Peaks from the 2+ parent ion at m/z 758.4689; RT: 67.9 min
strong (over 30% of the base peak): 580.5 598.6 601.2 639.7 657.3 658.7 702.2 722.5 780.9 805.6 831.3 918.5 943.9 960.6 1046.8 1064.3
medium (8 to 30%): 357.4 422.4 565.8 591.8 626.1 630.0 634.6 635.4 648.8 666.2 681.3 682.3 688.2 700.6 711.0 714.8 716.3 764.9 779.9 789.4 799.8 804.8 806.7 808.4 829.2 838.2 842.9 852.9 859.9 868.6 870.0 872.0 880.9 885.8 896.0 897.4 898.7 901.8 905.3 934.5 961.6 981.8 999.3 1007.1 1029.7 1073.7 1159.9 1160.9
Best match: ISGVLQLGNIVFKK
Reliability: 99%
Mods: none
Monoisotopic mass: 1514.9184 Da
Explained intensity: 26%
Bonds covered: 9 of 13
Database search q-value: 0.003
Organism: Homo sapiens
Order not fixed by the main ion series: G8-N9, I10-V11, F12-K14
Fragment matches:
m/z 422.4: y3
m/z 634.6: y5
m/z 805.6: y7
m/z 1046.8: y9
m/z 1159.9: y10
m/z 630.0: y11^2+
m/z 658.7: y12^2+
m/z 702.2: y13^2+
m/z 357.4: b4
m/z 598.6: b6
m/z 580.5: y10^2+ or b6-H2O
m/z 806.7: y7 isotope
m/z 1160.9: y10 isotope

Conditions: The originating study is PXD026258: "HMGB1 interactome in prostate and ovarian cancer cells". The sample originates from Homo sapiens. Sample conditions: material: cancer cells. Cleaved with trypsin. MS instrument: LTQ Orbitrap Velos | fragmentation: CID. MS2 resolution: low (0.5 m/z tolerance).